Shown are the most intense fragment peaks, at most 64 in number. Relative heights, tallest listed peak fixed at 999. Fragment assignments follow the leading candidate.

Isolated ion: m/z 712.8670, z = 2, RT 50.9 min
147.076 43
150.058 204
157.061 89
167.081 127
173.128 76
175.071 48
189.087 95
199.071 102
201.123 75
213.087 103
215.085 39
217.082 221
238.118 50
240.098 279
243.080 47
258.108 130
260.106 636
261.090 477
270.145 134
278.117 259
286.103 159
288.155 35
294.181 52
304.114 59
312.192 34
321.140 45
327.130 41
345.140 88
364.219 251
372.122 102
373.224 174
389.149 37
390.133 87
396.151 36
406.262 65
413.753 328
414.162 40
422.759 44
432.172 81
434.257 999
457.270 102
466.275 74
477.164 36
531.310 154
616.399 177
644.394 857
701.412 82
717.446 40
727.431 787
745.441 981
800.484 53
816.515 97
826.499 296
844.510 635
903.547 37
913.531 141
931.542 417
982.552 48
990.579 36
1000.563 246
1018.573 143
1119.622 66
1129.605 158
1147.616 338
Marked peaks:
- y1, 150.058
- y2, 278.117
- b1, 434.257
- b2, 531.310
- b3, 644.394
- b4, 745.441
- b5, 844.510
- b6, 931.542
- b7, 1018.573
- b8, 1147.616
- y2-H2O, 260.106
- y2-NH3, 261.090
- y3-H2O, 389.149
- y3-NH3, 390.133
- y4-NH3, 477.164
- b4-H2O, 727.431
- b5-H2O, 826.499
- b6-H2O, 913.531
- b7-H2O, 1000.563
- b8-H2O, 1129.605
- a1, 406.262
- a3, 616.399
- a4, 717.446
- a5, 816.515
- a6, 903.547
- a7, 990.579
- a8, 1119.622
- internal SS-CO, 147.076
- internal SS-H2O, 157.061
- internal TV-CO, 173.128
- internal SS, 175.071
- internal SE-CO, 189.087
- internal SE-H2O, 199.071
- internal TV, 201.123
- internal SE, 217.082
- internal EQ-H2O, 240.098
- internal EQ, 258.108
- internal TVS-H2O, 270.145
- internal SSE-H2O, 286.103
- internal TVS, 288.155
- internal PIT-H2O, 294.181
- internal SSE, 304.114
- internal PIT, 312.192
- internal SEQ-H2O, 327.130
- internal SEQ, 345.140
- internal SSEQ, 432.172
Proposed peptides:
1. [+304.2071]-EPITVSSEQM | near certain, 99%
Molecular formula: C54[13C]7H102N12[15N]2O22S; Calculated mass: 1423.7189 Da; Precursor mass error: +0.4 ppm; Share of listed intensity explained: 85%; Source protein: Carbonic anhydrase 2 (Ca2, P00920); Location: 213-222; Species: Mus musculus; Neutral mass: 1423.719 Da; Termini: one end was not made by the enzyme

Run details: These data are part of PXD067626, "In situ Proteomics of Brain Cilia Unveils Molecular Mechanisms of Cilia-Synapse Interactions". The sample derives from Mus musculus. Protein digestion was performed with trypsin. Dissociation method: HCD.